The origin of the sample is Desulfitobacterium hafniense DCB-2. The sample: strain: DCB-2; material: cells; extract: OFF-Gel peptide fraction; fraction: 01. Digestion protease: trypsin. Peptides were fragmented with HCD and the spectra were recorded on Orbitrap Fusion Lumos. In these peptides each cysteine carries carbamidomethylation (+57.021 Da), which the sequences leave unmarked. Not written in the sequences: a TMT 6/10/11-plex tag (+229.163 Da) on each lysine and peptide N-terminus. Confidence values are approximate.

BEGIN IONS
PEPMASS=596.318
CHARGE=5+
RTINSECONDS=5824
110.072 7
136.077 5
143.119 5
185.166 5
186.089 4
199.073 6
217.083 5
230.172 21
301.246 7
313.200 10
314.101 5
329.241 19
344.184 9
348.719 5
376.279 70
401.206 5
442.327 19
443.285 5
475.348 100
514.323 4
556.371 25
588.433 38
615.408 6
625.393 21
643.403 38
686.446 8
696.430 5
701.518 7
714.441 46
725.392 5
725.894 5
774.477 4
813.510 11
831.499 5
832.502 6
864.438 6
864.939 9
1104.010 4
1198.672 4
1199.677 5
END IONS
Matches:
- VLNSAVANAEHNYDM(ox)DTDALIVK | 0.99
Modified residues: oxidation on M15
Backbone bonds with an ion: 13 of 22
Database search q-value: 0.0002
Organism: Desulfitobacterium hafniense
Residues whose order the peaks leave open: A7-E10, H11-N12, Y13-D14, M15-A19
Ions assigned:
- immonium H, 110.072
- immonium Y, 136.077
- internal-AN, 186.089
- internal-DT-H2O, 199.073
- internal-DT, 217.083
- cleaved tag, 230.172
- a1, 301.246
- b1, 329.241
- y1, 376.279
- internal-TDAL, 401.206
- b2, 442.327
- y2, 475.348
- b3, 556.371
- y3, 588.433
- a4, 615.408
- b4-H2O, 625.393
- b4, 643.403
- a5, 686.446
- b5-H2O, 696.430
- y4, 701.518
- b5, 714.441
- b12++, 725.392
- b12++ isotope, 725.894
- b6, 813.510
- b14++, 864.438
- b14++ isotope, 864.939
- b10, 1198.672
- b10 isotope, 1199.677